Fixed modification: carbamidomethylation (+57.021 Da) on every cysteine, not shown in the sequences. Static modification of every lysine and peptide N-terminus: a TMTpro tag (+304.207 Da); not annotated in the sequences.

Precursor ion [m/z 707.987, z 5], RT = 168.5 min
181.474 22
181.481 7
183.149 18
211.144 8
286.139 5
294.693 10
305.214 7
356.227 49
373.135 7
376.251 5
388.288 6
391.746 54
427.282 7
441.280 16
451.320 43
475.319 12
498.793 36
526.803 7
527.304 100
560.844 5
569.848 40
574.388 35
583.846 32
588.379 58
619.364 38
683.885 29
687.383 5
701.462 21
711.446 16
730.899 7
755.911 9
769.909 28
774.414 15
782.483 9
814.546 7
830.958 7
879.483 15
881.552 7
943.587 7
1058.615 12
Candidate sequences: {"AVVHAVDGIAENGIQPLSSSEVDELIHK": "90%"}
PTMs: only the fixed ones | Calculated mass: 3534.9179 Da | Cleavages seen: 22 of 27 | Neutral mass: 3534.899 Da | Stretches of unproven order: N12-Q15, S20-V22
Fragment matches: 183.149 = int PL-CO, 211.144 = int PL, 286.139 = int AVD, 294.693 = y2 2+, 305.214 = intact tag, 356.227 = b4 2+, 376.251 = b1, 391.746 = b5 2+, 441.280 = b6 2+, 451.320 = y1, 475.319 = b2, 498.793 = b7 2+, 527.304 = b8 2+, 574.388 = b3, 583.846 = b9 2+, 588.379 = y2, 619.364 = b10 2+, 683.885 = b11 2+, 687.383 = y9 2+, 701.462 = y3, 711.446 = b4, 730.899 = y10 2+, 774.414 = y11 2+, 782.483 = b5, 814.546 = y4, 830.958 = y12 2+, 879.483 = y13 2+, 881.552 = b6, 943.587 = y5, 1058.615 = y6

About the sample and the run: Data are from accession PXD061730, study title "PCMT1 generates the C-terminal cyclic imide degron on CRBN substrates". Species in the dataset: Homo sapiens and Mus musculus. Urea lysis, reduction and alkylation, methanol-chloroform precipitation, Lys-C/trypsin digestion, TMTpro 16-plex labelling, high-pH reverse-phase fractionation into 20 pooled fractions, LC-MS/MS on an Orbitrap Eclipse. The sample: run type: fraction series; material: hippocampus; tmt channels: wild type and Crbn knockout mice (4 each); fraction: 4. Proteins were cut into peptides with trypsin. Instrument: Orbitrap Eclipse, HCD.